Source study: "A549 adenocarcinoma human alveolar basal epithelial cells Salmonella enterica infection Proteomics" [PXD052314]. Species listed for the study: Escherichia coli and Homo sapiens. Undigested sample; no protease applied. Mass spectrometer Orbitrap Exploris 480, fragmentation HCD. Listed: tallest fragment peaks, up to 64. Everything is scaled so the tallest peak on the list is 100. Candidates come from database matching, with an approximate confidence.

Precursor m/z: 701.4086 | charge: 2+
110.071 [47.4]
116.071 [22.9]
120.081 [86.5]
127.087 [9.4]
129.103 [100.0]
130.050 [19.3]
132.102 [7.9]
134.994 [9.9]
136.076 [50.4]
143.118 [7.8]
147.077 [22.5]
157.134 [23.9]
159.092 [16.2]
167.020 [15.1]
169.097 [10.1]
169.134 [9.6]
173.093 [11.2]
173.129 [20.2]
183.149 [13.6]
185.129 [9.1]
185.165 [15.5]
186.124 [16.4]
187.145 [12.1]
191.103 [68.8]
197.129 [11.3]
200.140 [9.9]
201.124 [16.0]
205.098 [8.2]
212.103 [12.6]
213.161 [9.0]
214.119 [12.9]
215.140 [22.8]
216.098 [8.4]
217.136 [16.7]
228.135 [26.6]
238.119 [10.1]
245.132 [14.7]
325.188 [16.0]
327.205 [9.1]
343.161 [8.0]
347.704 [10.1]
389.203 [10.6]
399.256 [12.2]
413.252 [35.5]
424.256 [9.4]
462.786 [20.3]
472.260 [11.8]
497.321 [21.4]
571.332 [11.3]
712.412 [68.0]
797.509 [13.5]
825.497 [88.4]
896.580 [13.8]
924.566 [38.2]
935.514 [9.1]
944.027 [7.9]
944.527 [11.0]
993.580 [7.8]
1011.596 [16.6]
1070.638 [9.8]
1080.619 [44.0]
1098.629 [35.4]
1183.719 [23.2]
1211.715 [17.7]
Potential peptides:
  NRLISQIVSSITA - confident
Elemental formula: C60H108N18O20; Monoisotopic mass: 1400.7987 Da; Error: +2.8 ppm; Matched intensity: 38%; Precursor neutral mass: 1400.803 Da
Fragment annotation: 173.093 y2-H2O+; 191.103 y2+; 347.704 b6-H2O++; 389.203 internal SSIT; 413.252 b7++; 462.786 b8++; 497.321 b4+; 712.412 b6+; 825.497 b7+; 924.566 b8+; 993.580 b9-H2O+; 1011.596 b9+; 1070.638 a10+; 1080.619 b10-H2O+; 1098.629 b10+; 1183.719 a11+; 1211.715 b11+